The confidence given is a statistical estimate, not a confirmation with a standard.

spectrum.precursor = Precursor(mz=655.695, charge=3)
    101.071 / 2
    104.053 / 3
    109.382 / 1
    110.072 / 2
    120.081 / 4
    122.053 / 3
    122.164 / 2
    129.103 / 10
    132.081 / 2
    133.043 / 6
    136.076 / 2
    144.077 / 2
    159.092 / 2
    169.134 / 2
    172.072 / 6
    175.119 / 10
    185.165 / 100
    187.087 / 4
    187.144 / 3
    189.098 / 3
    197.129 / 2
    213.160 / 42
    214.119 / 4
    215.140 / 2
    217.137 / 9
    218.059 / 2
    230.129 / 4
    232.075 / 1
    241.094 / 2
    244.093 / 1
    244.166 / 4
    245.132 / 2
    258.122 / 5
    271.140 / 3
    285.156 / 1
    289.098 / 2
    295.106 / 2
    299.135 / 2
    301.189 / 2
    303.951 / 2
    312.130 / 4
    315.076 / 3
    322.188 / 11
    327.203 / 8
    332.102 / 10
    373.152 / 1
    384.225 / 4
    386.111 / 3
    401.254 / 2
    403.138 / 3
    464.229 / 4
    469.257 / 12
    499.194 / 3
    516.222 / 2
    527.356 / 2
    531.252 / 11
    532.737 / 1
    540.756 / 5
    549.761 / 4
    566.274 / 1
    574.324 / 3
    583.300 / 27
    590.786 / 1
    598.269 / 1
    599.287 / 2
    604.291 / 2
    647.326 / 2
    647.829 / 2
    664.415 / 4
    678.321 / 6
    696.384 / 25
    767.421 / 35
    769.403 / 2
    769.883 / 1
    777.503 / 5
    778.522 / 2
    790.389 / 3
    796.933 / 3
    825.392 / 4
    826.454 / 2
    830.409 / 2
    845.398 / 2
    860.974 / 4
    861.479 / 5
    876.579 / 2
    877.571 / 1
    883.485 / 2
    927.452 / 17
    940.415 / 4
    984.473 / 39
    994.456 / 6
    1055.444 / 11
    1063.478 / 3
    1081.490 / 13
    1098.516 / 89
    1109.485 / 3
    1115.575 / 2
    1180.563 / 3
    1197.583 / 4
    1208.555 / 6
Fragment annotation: {"469.257": "b4-H2O", "129.103": "y1-H2O", "217.137": "a2", "861.479": "y15++ iso1", "777.503": "y7", "244.166": "y2", "664.415": "y6", "860.974": "y15++", "104.053": "Imm-M", "574.324": "y15+++", "796.933": "y14++", "301.189": "y3", "876.579": "y8", "101.071": "Imm-Q", "110.072": "Imm-H", "599.287": "b5-NH3", "830.409": "b7", "527.356": "y5", "245.132": "b2"}
Peptide candidates:
* MIKNEVDMQVLHLLGPK (confidence 90%)
Mods: none
Formula: C87H149N23O24S2
Bond coverage: 9 of 16
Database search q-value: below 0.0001
Protein: Glutamine--tRNA ligase (Qars1, Q8BML9)
Likely co-fragmented peptide: LVNGC[Carbamidomethyl]ALNFFR (2+, m/z 655.84): y1 175.119, b2 213.160, y2 322.188, b3 327.203, b4 384.225, y4 583.300, y5 696.384, y6 767.421, y7 927.452, y8 984.473, y9 1098.516, y10 1197.583

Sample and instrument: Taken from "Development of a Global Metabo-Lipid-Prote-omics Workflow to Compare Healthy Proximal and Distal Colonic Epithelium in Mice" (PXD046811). The specimen is from Mus musculus. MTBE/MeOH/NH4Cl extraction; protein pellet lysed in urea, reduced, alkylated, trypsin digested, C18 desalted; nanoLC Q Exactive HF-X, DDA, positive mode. Conditions of this sample: genotype: wild type; health: healthy. Cleavage enzyme: trypsin. Fragmentation: HCD; instrument: Q Exactive HF-X.